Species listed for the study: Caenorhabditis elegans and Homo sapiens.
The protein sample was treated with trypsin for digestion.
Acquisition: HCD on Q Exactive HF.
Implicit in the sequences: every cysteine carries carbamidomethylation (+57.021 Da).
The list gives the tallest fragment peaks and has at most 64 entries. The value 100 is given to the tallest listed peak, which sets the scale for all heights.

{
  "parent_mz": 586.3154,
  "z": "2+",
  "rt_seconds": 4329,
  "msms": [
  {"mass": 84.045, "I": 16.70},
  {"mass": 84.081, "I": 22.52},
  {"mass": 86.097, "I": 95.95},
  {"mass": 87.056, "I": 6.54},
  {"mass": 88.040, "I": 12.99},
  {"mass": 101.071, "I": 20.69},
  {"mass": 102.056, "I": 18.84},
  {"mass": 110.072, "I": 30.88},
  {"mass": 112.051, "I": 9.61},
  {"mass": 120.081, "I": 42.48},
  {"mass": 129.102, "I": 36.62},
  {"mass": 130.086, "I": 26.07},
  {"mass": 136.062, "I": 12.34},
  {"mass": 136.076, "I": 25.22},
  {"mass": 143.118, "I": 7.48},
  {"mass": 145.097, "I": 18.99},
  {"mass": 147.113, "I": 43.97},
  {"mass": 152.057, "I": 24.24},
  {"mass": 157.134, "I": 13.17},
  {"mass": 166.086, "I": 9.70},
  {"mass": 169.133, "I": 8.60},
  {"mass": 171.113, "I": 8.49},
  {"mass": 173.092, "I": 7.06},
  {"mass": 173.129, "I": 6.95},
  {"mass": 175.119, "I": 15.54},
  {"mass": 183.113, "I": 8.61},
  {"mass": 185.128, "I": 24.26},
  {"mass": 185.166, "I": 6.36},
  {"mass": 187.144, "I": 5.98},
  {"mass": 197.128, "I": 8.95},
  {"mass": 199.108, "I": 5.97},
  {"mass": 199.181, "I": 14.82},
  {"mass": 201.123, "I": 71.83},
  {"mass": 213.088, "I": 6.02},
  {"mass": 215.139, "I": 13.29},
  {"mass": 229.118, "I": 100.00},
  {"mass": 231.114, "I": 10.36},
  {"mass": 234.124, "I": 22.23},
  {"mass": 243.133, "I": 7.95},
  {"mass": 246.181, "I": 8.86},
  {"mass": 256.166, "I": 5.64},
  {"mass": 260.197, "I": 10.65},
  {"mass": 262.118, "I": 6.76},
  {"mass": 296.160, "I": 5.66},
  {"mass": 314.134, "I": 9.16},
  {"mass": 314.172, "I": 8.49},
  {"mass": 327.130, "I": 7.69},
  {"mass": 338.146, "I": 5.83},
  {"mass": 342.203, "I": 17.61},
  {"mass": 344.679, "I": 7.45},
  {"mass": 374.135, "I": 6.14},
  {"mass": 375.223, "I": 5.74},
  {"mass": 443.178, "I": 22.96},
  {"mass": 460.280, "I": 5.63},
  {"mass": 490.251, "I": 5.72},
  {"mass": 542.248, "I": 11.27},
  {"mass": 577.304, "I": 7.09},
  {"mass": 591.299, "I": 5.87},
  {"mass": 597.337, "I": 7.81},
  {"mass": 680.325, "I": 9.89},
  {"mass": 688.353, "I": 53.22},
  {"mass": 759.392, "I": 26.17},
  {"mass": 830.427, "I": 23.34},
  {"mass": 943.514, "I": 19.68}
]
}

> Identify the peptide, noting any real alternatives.
VELAAPTDEVK
P(correct): 0.99

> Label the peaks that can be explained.
147.113 y1 | 246.181 y2 | 375.223 y3 | 490.251 y4 | 591.299 y5 | 688.353 y6 | 344.679 y6 2+ | 759.392 y7 | 830.427 y8 | 943.514 y9 | 229.118 b2 | 342.203 b3 | 129.102 y1-H2O | 130.086 y1-NH3 | 201.123 a2 | 577.304 parent-H2O 2+ | 157.134 int LA-CO | 171.113 int PT-CO | 185.128 int LA | 199.108 int PT | 215.139 int EL-CO | 243.133 int EL | 256.166 int LAA | 296.160 int ELA-H2O | 314.134 int PTD | 314.172 int ELA | 443.178 int PTDE | 542.248 int PTDEV | 84.045 immonium E-H2O | 84.081 immonium K-NH3 | 86.097 immonium L/I | 88.040 immonium D | 102.056 immonium E